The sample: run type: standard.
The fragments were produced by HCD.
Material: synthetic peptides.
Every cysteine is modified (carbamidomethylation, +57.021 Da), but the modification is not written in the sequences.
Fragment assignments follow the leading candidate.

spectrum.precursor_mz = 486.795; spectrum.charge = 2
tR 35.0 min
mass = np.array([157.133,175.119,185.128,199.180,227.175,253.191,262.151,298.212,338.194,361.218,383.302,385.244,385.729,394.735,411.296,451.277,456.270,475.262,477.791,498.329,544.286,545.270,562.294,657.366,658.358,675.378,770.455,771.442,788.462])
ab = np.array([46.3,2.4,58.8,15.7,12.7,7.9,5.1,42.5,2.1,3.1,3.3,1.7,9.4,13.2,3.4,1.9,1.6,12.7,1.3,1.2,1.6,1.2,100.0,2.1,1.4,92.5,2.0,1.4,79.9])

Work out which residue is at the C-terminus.
Arginine, R.

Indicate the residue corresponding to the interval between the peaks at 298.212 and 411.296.
With a residue mass of 113.084, leucine or isoleucine (L/I) matches the gap of 113.084.

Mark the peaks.
- 175.12: y_1 +R
- 262.15: y_2 +S
- 361.22: y_3 +V
- 475.26: y_4 +N
- 562.29: y_5 +S
- 675.38: y_6 +L
- 338.19: y_6++
- 788.46: y_7 +L
- 394.74: y_7++
- 451.28: y_8++ +L
- 185.13: b_2 +AL
- 298.21: b_3 +L
- 411.30: b_4 +L
- 498.33: b_5 +S
- 544.29: y_5-H2O
- 545.27: y_5-NH3
- 657.37: y_6-H2O
- 658.36: y_6-NH3
- 770.46: y_7-H2O
- 771.44: y_7-NH3
- 385.73: y_7-H2O++
- 157.13: a_2
- 383.30: a_4
- 477.79: precursor-H2O++
- 199.18: internal-LL-CO
- 227.18: internal-LL

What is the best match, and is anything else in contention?
1. ALLLSNVSR 99%

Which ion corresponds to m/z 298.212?
The annotation at m/z 298.212 is b_3, which stands for the first 3 residues (ALL), charge 1+.

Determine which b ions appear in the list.
b2, b3, b4 and b5.

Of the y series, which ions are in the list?
y1, y2, y3, y4, y5, y6, y7 and y8.